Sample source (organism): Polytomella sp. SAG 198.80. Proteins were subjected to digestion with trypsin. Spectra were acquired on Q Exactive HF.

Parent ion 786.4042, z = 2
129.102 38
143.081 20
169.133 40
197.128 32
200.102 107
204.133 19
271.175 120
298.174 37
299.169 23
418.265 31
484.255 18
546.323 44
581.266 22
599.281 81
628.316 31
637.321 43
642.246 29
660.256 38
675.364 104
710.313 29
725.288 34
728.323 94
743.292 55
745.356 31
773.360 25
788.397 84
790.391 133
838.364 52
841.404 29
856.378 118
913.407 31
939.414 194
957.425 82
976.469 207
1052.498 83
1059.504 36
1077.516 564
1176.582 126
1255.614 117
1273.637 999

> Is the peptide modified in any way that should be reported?
No modification to report.

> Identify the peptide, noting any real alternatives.
AAGVPVTWDEQTIGK
ID confidence: very high, 99%

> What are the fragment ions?
204.133 (y(2)+); 418.265 (y(4)+); 546.323 (y(5)+); 675.364 (y(6)+); 790.391 (y(7)+); 976.469 (y(8)+); 1077.516 (y(9)+); 1176.582 (y(10)+); 1273.637 (y(11)+); 637.321 (y(11)++); 143.081 (b(2)+); 200.102 (b(3)+); 299.169 (b(4)+); 129.102 (y(1)-H2O+); 773.360 (y(7)-NH3+); 1059.504 (y(9)-H2O+); 628.316 (y(11)-H2O++); 271.175 (a(4)+); 169.133 (internal-VP-CO); 197.128 (internal-VP); 298.174 (internal-PVT); 484.255 (internal-PVTW); 599.281 (internal-PVTWD); 728.323 (internal-PVTWDE)

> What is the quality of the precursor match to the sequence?
We calculate m/z 786.4068, so the error is -3.4 ppm.

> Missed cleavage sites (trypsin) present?
No.

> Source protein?
Isopropylmalate dehydrogenase-like domain-containing protein (PPAR00522_LOCUS17778, A0A7S0VFD1, Polytomella parva), residues 53 to 67.